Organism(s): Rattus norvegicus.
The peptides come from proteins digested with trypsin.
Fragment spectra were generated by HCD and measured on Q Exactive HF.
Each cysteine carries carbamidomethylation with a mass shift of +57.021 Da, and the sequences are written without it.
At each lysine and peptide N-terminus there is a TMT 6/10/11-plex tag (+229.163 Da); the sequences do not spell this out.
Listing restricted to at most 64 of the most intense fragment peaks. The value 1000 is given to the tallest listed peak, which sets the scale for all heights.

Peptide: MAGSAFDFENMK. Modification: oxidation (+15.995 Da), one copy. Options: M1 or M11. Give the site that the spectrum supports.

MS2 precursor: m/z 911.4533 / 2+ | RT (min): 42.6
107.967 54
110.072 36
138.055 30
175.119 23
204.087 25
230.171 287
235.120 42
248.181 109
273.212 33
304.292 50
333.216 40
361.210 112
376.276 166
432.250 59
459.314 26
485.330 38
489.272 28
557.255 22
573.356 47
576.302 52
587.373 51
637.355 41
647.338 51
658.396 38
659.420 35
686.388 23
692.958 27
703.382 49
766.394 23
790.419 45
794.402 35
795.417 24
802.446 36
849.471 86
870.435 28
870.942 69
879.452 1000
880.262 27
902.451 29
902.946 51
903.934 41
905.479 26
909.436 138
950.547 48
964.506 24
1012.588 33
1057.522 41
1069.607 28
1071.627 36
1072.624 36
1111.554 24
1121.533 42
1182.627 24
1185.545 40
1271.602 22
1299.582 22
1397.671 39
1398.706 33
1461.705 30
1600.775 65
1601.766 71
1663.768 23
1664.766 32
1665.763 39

Putting the modification on M11 matches b1 at 361.210, b2 at 432.250 and b7 at 909.436; putting it on M1 does not. Assigned site M11: MAGSAFDFENM(ox)K.

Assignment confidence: 99%
Peak annotations: 376.276 (y1); 637.355 (y3); 766.394 (y4); 1461.705 (y11); 361.210 (b1); 432.250 (b2); 489.272 (b3); 576.302 (b4); 647.338 (b5); 794.402 (b6); 909.436 (b7); 1185.545 (b9); 1299.582 (b10); 459.314 (y2-64); 573.356 (y3-64); 849.471 (y5-64); 333.216 (a1); 879.452 (p-64^2); 902.451 (p-18^2); 902.946 (p-17^2); 230.171 (intact tag)